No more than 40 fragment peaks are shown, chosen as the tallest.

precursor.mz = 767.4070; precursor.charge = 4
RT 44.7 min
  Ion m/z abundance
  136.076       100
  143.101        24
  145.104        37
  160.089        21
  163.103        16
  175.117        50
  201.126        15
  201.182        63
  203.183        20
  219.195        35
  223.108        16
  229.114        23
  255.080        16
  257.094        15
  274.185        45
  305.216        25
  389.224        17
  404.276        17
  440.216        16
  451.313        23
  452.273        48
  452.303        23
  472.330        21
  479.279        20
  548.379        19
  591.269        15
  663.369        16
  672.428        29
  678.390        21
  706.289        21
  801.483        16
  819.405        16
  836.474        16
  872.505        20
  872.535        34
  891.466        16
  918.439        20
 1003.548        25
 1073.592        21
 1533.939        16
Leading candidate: [+304.2054]-SSISDK[+304.2054]EISDETYMAESIALIR
Conf.: 90%
Other contenders: none in contention
Modifications: an iTRAQ 8-plex tag on the N-terminus and an iTRAQ 8-plex tag on K6; Theoretical neutral mass: 3065.6052 Da; Precursor error: -2.1 ppm; Backbone bonds with an ion: 8 of 21; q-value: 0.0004; Precursor neutral mass: 3065.599 Da; Stretches of unproven order: S1-S2, I3-E7, I8-Y13, S17-I18, A19-I21
Fragment annotation:
- y1, 175.117
- y4, 472.330
- y6, 672.428
- y7, 801.483
- y8, 872.535
- y9, 1003.548
- b2, 479.279
- b7^2, 678.390
- b11-18^2, 891.466
- immonium Y, 136.076
- tag ion, 305.216

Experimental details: In terms of species, the sample is from Arachis hypogaea. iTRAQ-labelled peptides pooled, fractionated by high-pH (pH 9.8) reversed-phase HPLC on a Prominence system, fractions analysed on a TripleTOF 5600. Recorded for this sample: run type: fraction series; material: shell; extract: high-pH reversed-phase peptide fraction; itraq channels: mixed treatment conditions. Digest: trypsin. The instrument in this experiment was TripleTOF 5600.